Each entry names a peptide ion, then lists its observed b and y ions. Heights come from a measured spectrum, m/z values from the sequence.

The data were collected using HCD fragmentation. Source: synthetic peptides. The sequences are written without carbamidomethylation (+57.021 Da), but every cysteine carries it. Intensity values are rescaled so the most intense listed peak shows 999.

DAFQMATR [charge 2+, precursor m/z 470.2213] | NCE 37
478.244   999 y4+
606.303   769 y5+
175.119   371 y1+
347.204   368 y3+
753.371   348 y6+
187.071   211 b2+
276.167   124 y2+
334.140   46 b3+

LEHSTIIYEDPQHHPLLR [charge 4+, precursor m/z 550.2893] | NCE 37
498.340   999 y4+
499.288   860 y8++
635.399   535 y5+
681.357   375 b6+
772.458   354 y6+
702.855   310 y11++
568.273   257 b5+
175.119   250 y1+
380.193   167 b3+
386.732   164 y6++
556.802   152 y9++
621.323   141 y10++
997.569   139 y8+
794.441   127 b7+
467.225   105 b4+
900.516   72 y7+
249.674   65 y4++
288.203   55 y2+
401.287   44 y3+
759.397   40 y12++
1112.596   39 y9+
318.203   35 y5++
243.134   34 b2+
450.762   25 y7++
341.182   19 b6++

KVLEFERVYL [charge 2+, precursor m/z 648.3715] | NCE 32
1068.572   999 y8+
955.488   397 y7+
1167.641   360 y9+
826.446   288 y6+
228.171   80 b2+
679.377   69 y5+
550.335   68 y4+
451.758   47 b7++
341.255   37 b3+
295.165   33 y2+
582.824   29 b9++
501.293   26 b8++
1001.578   21 b8+
902.509   18 b7+
746.408   17 b6+
470.297   14 b4+
132.102   13 y1+
1164.641   7 b9+
617.366   7 b5+
373.708   3 b6++
394.234   2 y3+
534.790   2 y8++

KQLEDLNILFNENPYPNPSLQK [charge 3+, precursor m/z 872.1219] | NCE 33
783.436   999 y7+
572.340   548 y5+
1043.552   509 y9+
954.525   393 b8+
841.441   346 b7+
1067.609   233 b9+
946.499   124 y8+
1157.595   98 y10+
727.398   97 b6+
614.314   84 b5+
392.222   80 y7++
275.171   80 y2+
1214.678   76 b10+
477.766   74 b8++
257.161   71 b2+
686.383   66 y6+
388.255   62 y3+
421.224   62 b7++
147.113   56 y1+
729.385   56 b12++
522.280   55 y9++
370.245   45 b3+
499.287   41 b4+
475.287   31 y4+
1571.806   31 b13+
1400.680   30 y12+
473.753   29 y8++
534.308   28 b9++
579.301   27 y10++
1286.638   26 y11+
1328.721   24 b11+
1457.763   23 b12+
1547.749   19 y13+
607.843   13 b10++
364.203   10 b6++
664.864   9 b11++

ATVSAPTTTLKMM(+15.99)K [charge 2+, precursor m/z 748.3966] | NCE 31
1066.563   999 y9+
533.785   415 y9++
1224.633   193 y11+
147.113   190 y1+
173.092   151 b2+
612.820   136 y11++
359.193   131 b4+
1137.601   127 y10+
662.354   107 y12++
569.304   106 y10++
553.284   90 y4+
868.463   84 y7+
430.230   83 b5+
969.511   76 y8+
425.189   62 y3+
666.368   54 y5+
767.415   53 y6+
272.160   52 b3+
294.148   37 y2+
712.878   20 y13++
485.259   18 y8++

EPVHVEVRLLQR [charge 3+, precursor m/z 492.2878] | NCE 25
392.761   999 y6++
506.817   673 y8++
575.346   613 y9++
457.283   367 y7++
624.880   290 y10++
175.119   47 y1+
529.346   40 y4+
673.407   39 y11++
691.341   30 b6+
227.103   28 b2+
416.262   23 y3+
650.872   21 b11++
463.230   15 b4+
343.227   15 y5++
303.178   14 y2+
562.298   13 b5+
326.171   11 b3+
586.843   5 b10++
265.176   2 y4++

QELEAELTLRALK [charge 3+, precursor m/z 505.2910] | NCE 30
507.819   999 y9++
572.340   834 y10++
628.882   506 y11++
701.467   460 y6+
407.779   264 y7++
472.300   255 y8++
814.551   254 y7+
147.113   231 y1+
600.419   203 y5+
1014.631   100 y9+
351.237   98 y6++
258.108   93 b2+
943.594   91 y8+
684.380   82 b12++
487.335   77 y4+
260.197   73 y2+
693.404   72 y12++
1143.673   18 y10+
300.713   18 y5++
331.234   17 y3+
371.193   16 b3+
627.838   12 b11++
700.315   11 b6+

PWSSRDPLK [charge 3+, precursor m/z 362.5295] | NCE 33
147.113   999 y1+
365.169   910 b6++
357.250   669 y3+
802.442   432 y7+
260.197   356 y2+
729.331   339 b6+
284.139   284 b2+
715.410   141 y6+
494.764   98 y8++
401.725   91 y7++
307.656   67 b5++
826.384   64 b7+
413.696   58 b7++
371.171   37 b3+

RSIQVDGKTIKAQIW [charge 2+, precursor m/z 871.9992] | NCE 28
769.954   999 b14++
713.412   464 b13++
699.378   188 b6+
613.864   122 b11++
649.383   117 b12++
1226.722   91 b11+
1098.627   69 b10+
645.372   65 y5+
884.495   57 b8+
1297.759   45 b12+
1044.620   45 y9+
205.097   40 y1+
318.181   38 y2+
584.352   30 b5+
985.543   27 b9+
485.283   23 b4+
493.275   21 b9++
859.504   18 y7+
549.817   15 b10++
517.277   15 y4+
446.240   14 y3+
758.456   13 y6+
1425.817   10 b13+
357.224   8 b3+

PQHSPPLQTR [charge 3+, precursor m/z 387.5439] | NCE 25
614.362   999 y5+
404.225   721 y3+
356.211   706 y6++
517.309   429 y4+
450.210   377 b4+
274.135   286 b5++
322.661   226 b6++
711.415   168 y6+
547.262   165 b5+
225.608   155 b4++
276.167   153 y2+
363.178   149 b3+
307.685   113 y5++
175.119   85 y1+
379.203   82 b7++
532.286   74 y9++
226.119   44 b2+
182.092   37 b3++
757.399   30 b7+
443.233   28 b8++
798.447   27 y7+
468.257   17 y8++

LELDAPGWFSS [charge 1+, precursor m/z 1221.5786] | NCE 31
680.304   999 y6+
751.341   161 y7+
882.436   119 b8+
1029.504   65 b9+
696.356   45 b7+
542.282   43 b5+
1116.536   32 b10+
526.230   29 y4+
639.335   21 b6+

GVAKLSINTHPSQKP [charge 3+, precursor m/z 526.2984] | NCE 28
731.412   999 b14++
116.071   974 y1+
556.309   394 y5+
667.365   315 b13++
511.293   299 b10++
611.333   281 y11++
710.899   171 y13++
675.380   134 y12++
554.791   124 y10++
469.313   124 b5+
884.520   107 b9+
157.097   104 b2+
1021.579   84 b10+
347.188   61 y6++
459.256   53 y4+
356.229   49 b4+
603.336   48 b12++
244.166   48 y2+
228.134   48 b3+
669.429   35 b7+
693.368   32 y6+
278.658   30 y5++
794.416   26 y7+
783.472   25 b8+
397.711   24 y7++
442.764   16 b9++
454.733   15 y8++